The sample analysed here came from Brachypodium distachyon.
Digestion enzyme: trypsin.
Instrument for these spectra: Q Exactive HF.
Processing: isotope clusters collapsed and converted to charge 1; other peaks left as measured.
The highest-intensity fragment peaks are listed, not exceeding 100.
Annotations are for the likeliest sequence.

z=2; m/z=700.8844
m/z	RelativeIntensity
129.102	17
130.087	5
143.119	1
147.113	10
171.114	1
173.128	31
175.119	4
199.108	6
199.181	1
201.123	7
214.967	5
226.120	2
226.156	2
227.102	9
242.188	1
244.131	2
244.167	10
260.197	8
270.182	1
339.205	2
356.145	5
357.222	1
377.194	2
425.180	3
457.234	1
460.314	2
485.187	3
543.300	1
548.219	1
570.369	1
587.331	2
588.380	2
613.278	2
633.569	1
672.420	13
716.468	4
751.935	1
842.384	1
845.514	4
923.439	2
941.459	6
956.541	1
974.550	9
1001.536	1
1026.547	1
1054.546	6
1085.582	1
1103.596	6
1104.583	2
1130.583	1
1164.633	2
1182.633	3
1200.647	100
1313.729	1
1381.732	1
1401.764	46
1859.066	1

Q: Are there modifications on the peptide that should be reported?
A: No reportable modification.

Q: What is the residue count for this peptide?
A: It has 12 residues.

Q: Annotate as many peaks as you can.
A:
y(1)-H2O	129.102
y(1)-NH3	130.087
y(1)	147.113
a(2)	173.128
internal-PE-CO	199.108
b(2)	201.123
internal-PE	227.102
y(2)-H2O	242.188
y(2)	260.197
a(3)	270.182
internal-PEE	356.145
y(4)	460.314
internal-PEEE	485.187
y(9)-H2O++	543.300
y(6)	716.468
y(7)	845.514
b(8)	941.459
y(8)-H2O	956.541
y(8)	974.550
y(9)-H2O	1085.582
y(9)	1103.596
y(10)-H2O	1182.633
y(10)	1200.647
y(11)	1313.729

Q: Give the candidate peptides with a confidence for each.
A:
1) SLPEEEKQTVLK: high